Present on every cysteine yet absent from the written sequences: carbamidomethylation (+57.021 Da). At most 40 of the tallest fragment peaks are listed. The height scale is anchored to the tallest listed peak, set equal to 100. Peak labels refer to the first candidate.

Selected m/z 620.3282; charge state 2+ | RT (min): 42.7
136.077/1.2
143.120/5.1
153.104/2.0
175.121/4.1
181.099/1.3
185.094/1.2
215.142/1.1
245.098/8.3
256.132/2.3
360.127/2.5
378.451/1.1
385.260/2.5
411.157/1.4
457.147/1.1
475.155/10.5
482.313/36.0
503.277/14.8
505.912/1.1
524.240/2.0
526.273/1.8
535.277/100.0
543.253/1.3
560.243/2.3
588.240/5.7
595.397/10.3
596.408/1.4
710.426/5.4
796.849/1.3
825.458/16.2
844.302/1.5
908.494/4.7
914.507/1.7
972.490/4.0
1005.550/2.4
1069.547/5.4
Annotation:
y1: 175.121
y3: 385.260
y4: 482.313
y5: 595.397
y6: 710.426
y7: 825.458
y8: 972.490
y9: 1069.547
y9²⁺: 535.277
y8-CH4SO: 908.494
y9-CH4SO: 1005.550
y9-CH4SO²⁺: 503.277
y9-H2O²⁺: 526.273
b2-H2O: 153.104
a2: 143.120
internal PM[Oxidation]: 245.098
internal PM[Oxidation]D: 360.127
internal PM[Oxidation]DD: 475.155
internal PM[Oxidation]DDI: 588.240
Possible sequences:
* GIPM[Oxidation]DDIPPLR	99%
Modifications: oxidation on M4; Chemical formula: C54H90N14O17S; Precursor mass error: +7.2 ppm; Neutral mass: 1238.642 Da; Order not fixed by the main ion series: G1-I2, P9-L10

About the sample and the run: Sampled organism(s): Homo sapiens. The spectra were recorded with HCD fragmentation.